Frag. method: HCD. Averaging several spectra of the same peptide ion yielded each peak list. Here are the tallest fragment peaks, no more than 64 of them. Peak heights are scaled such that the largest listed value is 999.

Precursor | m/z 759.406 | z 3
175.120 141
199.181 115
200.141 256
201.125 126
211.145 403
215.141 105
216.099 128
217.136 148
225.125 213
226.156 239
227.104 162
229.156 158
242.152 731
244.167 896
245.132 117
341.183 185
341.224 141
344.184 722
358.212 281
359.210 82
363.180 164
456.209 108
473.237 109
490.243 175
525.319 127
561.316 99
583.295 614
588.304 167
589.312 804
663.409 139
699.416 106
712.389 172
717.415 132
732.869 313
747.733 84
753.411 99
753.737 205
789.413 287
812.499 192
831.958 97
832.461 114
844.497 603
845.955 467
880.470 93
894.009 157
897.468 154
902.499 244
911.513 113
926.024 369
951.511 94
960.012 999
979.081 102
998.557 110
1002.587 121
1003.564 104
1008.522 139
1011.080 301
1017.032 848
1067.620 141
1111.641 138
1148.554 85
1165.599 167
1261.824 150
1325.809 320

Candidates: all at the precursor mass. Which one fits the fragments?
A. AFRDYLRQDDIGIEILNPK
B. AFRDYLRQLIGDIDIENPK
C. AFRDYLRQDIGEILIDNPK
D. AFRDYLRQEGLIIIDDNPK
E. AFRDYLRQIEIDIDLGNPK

Choose C, AFRDYLRQDIGEILIDNPK. b and y ion matches: 10 for A, 7 for B, 16 for C, 9 for D and 7 for E.

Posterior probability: 99%
Assigned peaks:
ion	m/z
b16^2+	960.012
y2	244.167
b17^2+	1017.032
b9^2+	583.295
b14^2+	845.955
b12^2+	732.869
b13^2+	789.413
y3	358.212
b15^2+	902.499
y2-18	226.156
precursor-17^3+	753.737
y7	812.499
y3-17	341.183
b4	490.243
b17-17^2+	1008.522
y10	1111.641
y9	998.557
y4	473.237
y4-17	456.209
y6	699.416
internal YLRQ	561.316
precursor-18^3+	753.411
y16^2+	951.511
b9-17	1148.554
y3 isotope	359.210